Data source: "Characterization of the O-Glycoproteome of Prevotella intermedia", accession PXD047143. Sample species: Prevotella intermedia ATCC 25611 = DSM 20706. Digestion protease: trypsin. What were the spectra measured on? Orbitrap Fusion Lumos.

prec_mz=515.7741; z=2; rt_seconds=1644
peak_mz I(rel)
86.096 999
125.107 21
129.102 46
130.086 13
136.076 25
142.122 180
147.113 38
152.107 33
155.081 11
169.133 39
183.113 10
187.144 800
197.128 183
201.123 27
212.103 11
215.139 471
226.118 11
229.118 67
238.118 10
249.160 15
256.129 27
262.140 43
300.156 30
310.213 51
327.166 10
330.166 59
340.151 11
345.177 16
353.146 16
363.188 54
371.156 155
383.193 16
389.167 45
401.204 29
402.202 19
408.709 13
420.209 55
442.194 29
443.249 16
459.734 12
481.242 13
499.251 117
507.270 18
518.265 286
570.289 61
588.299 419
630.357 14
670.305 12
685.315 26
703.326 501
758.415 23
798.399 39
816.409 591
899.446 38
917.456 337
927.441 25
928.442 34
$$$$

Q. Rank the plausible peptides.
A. ITLDAPGTDK
Probability correct: 0.99
Competing matches: none

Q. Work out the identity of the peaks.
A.
86.096 → imm(L/I)
129.102 → y1-18
130.086 → y1-17
147.113 → y1
155.081 → PG internal
187.144 → a2
197.128 → b2-18
201.123 → LD-28 internal
215.139 → b2
226.118 → APG internal
229.118 → LD internal
238.118 → PGT-18 internal
256.129 → PGT internal
262.140 → y2
300.156 → LDA internal
310.213 → b3-18
327.166 → APGT internal
330.166 → TLD internal
345.177 → y3-18
363.188 → y3
371.156 → PGTD internal
401.204 → TLDA internal
402.202 → y4-18
408.709 → y8^2
420.209 → y4
443.249 → b4
499.251 → y5-18
570.289 → y6-18
588.299 → y6
685.315 → y7-18
703.326 → y7
798.399 → y8-18
816.409 → y8
899.446 → y9-18
917.456 → y9

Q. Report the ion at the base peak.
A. m/z 86.096 is identified as imm(L/I), representing the immonium ion of leucine or isoleucine.

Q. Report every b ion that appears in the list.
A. b2 and b4.